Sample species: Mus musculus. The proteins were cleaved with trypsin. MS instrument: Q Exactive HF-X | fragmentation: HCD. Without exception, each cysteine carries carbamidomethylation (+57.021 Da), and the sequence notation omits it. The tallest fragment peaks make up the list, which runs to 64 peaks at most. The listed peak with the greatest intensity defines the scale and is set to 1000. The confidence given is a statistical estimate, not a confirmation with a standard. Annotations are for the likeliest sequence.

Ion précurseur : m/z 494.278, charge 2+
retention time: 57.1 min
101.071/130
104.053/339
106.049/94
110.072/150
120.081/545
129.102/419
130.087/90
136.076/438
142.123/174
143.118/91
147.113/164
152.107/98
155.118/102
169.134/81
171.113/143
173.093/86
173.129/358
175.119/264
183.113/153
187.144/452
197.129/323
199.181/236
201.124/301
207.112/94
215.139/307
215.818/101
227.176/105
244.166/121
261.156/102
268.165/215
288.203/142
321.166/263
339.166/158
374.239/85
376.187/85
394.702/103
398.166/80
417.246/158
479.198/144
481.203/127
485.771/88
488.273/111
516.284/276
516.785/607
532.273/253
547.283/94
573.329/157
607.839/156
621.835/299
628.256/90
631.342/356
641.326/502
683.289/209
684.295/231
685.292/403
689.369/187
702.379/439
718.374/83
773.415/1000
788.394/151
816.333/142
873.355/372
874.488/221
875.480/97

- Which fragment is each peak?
  175.119 is y1, 187.144 is a2, 197.129 is b2-H2O, 215.139 is b2, 268.165 is b3-H2O, 288.203 is y2, 417.246 is y3, 532.273 is y4, 631.342 is y5, 702.379 is y6, 773.415 is y7

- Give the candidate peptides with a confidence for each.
  LTAAVDELR
How sure: 0.99

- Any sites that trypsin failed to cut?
  It has none.